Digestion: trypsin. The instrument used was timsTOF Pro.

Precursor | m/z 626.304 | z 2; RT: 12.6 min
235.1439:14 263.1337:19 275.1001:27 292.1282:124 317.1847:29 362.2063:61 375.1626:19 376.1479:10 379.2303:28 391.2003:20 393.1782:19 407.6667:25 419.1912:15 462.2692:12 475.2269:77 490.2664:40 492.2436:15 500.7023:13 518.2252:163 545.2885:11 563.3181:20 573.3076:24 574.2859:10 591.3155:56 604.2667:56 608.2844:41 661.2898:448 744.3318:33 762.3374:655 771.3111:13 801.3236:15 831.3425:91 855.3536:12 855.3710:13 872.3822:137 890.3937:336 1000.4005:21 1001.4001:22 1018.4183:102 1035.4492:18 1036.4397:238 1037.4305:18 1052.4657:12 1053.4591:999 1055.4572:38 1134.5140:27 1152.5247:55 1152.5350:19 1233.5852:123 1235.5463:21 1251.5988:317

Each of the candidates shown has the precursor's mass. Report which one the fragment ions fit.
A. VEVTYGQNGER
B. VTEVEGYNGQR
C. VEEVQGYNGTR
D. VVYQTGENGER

The answer is VVYQTGENGER, option D. The b and y ions that match come to 2 for A, 1 for B, 1 for C and 10 for D.

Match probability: 99%
Peak identities:
mz,ion
475.2269,y4
604.2667,y5
661.2898,y6
762.3374,y7
890.3937,y8
1053.4591,y9
1152.5247,y10
362.2063,b3
490.2664,b4
591.3155,b5
744.3318,y7-H2O
872.3822,y8-H2O
1035.4492,y9-H2O
1036.4397,y9-NH3
518.2252,y9-H2O(2+)
1134.5140,y10-H2O
573.3076,b5-H2O
574.2859,b5-NH3
462.2692,a4
563.3181,a5
1251.5988,parent
292.1282,YQ internal
391.2003,VYQ internal
393.1782,YQT internal
492.2436,VYQT internal